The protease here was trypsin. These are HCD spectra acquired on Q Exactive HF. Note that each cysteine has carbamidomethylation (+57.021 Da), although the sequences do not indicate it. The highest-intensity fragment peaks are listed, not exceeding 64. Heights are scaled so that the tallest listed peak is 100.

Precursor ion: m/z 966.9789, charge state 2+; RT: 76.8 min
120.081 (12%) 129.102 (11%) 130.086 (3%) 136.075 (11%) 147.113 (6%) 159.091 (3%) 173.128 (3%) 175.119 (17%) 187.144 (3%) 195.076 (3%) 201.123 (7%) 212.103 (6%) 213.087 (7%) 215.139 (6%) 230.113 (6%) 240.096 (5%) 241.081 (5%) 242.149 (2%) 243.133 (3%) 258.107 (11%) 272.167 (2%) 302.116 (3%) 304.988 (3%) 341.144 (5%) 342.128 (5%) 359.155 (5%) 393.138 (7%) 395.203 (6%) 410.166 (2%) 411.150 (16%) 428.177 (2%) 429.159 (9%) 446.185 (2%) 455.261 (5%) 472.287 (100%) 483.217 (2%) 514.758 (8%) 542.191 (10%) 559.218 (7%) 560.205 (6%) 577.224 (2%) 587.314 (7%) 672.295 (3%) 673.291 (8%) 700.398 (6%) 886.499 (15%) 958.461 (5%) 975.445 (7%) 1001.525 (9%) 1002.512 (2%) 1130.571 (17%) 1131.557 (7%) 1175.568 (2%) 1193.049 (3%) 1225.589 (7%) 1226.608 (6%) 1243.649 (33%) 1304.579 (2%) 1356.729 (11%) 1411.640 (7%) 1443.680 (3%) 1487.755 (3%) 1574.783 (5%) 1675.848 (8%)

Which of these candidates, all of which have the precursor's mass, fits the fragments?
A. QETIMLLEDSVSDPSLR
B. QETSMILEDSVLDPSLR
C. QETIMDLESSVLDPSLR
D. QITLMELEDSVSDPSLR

The answer is QETSMILEDSVLDPSLR, option B.

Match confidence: 99%
Annotation:
173.128,internal SL-CO
175.119,y1
201.123,internal SL
213.087,internal DP
215.139,internal LE-CO
230.113,a2
240.096,b2-H2O
241.081,b2-NH3
243.133,internal LE
258.107,b2
341.144,b3-H2O
342.128,b3-NH3
359.155,b3
428.177,b4-H2O
429.159,b4-NH3
446.185,b4
455.261,y4-NH3
472.287,y4
559.218,b5-H2O
560.205,b5-NH3
577.224,b5
587.314,y5
672.295,b6-H2O
673.291,b6-NH3
700.398,y6
886.499,y8
958.461,precursor-NH3²⁺
1001.525,y9
1130.571,y10
1226.608,y11-NH3
1243.649,y11
1356.729,y12
1443.680,b13-H2O
1487.755,y13
1574.783,y14
1675.848,y15